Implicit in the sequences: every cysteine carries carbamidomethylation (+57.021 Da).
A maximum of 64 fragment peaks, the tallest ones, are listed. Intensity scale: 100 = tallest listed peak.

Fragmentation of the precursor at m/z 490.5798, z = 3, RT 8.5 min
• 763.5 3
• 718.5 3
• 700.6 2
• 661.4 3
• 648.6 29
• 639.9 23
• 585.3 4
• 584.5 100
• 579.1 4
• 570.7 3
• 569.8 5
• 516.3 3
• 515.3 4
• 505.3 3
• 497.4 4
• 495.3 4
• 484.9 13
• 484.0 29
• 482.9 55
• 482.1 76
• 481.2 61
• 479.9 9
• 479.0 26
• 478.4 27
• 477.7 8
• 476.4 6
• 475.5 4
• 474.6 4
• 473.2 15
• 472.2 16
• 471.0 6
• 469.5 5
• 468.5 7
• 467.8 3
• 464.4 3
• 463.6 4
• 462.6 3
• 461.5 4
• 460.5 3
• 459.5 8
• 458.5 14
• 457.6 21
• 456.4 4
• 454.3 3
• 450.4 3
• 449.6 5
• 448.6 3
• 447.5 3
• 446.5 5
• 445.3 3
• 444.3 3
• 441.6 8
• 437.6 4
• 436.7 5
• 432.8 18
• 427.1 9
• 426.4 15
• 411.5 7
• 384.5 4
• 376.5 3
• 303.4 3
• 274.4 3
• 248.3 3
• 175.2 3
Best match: unidentified

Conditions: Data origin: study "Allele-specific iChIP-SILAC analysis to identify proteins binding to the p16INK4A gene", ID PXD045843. Source organism: Homo sapiens. Recorded for this sample: strain: HCT116; material: cells; treatment: anti-FLAG immunoprecipitation (iChIP of p16INK4A locus). Digestion enzyme: trypsin. Fragmentation was carried out by CID, with LTQ Orbitrap Velos as the instrument. Fragment m/z values are accurate only to about 0.5.